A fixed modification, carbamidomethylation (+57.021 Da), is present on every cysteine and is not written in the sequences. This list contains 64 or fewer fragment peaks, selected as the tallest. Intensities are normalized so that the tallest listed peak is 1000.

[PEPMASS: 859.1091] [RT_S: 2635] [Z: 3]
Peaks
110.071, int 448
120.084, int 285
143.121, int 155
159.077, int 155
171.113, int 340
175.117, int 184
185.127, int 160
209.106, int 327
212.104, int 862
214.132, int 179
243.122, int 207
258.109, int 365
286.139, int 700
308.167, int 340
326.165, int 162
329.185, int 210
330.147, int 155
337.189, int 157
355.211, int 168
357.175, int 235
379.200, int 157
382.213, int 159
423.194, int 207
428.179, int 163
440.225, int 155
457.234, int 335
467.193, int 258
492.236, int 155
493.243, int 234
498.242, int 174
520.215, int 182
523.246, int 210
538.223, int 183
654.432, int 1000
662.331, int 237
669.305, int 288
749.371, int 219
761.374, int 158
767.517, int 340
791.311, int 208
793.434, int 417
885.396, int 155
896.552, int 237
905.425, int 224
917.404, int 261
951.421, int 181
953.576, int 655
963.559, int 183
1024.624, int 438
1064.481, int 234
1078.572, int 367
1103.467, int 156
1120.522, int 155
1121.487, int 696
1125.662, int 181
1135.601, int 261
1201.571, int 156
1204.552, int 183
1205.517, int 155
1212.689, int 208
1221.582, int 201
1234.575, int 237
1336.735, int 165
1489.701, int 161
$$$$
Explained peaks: 175.117 = y1 +R, 654.432 = y6, 767.517 = y7 +I, 896.552 = y8 +E, 953.576 = y9 +G, 1024.624 = y10 +A, 1125.662 = y11 +T, 1212.689 = y12 +S, 917.404 = b8, 1064.481 = b9 +F, 1121.487 = b10 +G, 1234.575 = b11 +L, 1103.467 = b10-H2O, 258.109 = int AGE, 110.071 = imm H, 120.084 = imm F
Shortlist:
1. TFSHELSDFGLESTAGEIPVVAIR, 99%
Calculated mass: 2574.2966 Da
Precursor error: +3.4 ppm
Share of listed intensity explained: 35%
Bonds covered: 12 of 23
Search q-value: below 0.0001
Precursor neutral mass: 2574.305 Da
Order taken from the database: T1-D8, P19-I23

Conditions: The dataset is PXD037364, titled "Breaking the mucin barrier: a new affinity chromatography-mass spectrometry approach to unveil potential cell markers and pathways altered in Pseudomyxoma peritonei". The study covers Homo sapiens and Trypanosoma cruzi cruzi. The protease here was trypsin. Tandem mass spectra were obtained on TripleTOF 6600.